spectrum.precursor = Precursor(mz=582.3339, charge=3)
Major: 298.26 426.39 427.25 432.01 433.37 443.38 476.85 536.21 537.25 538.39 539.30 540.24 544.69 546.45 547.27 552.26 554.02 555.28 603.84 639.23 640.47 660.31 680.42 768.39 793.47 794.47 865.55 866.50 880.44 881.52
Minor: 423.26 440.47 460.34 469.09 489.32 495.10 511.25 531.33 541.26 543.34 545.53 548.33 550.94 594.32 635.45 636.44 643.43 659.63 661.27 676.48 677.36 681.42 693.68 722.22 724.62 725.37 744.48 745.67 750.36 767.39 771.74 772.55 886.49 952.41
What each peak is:
* 298.26 = y2 +LR(+10.01)
* 427.25 = y3 +E
* 540.24 = y4 +L
* 639.23 = y5 +V
* 768.39 = y6 +E
* 865.55 = y7 +P
* 433.37 = y7 2+
* 952.41 = y8 +S
* 476.85 = y8 2+
* 680.42 = b6
* 793.47 = b7 +L
* 880.44 = b8 +S
* 489.32 = b9 2+ +P
* 554.02 = b10 2+ +E
* 724.62 = b13 2+ +VLE
* 750.36 = y6-H2O
* 594.32 = b11-H2O 2+
* 541.26 = y4 M+1
* 794.47 = b7 M+1
* 866.50 = y7 M+1
* 881.52 = b8 M+1
Sequences that fit:
- TK(+8.01)LEEALSPEVLELR(+10.01) (0.99)
Molecular formula: C64[13C]12H131N13[15N]6O26
Calculated monoisotopic mass: 1743.9737 Da
Matched intensity: 52%
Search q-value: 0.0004
Protein: BolA-like protein 1 (BOLA1, Q9Y3E2)
Observed mass: 1743.980 Da

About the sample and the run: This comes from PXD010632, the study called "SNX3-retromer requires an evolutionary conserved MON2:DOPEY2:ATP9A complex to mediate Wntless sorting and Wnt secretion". Species: Homo sapiens. Sample details: strain: RPE-1; material: cell lysate; extract: GFP nanotrap immunoprecipitation; silac channels: GFP (light), GFP-SNX3 (medium), GFP-SNX12 (heavy). The digestion used trypsin. Instrument = LTQ Orbitrap Velos; fragmentation = CID. Fragment masses are of low resolution, good to about 0.5 m/z.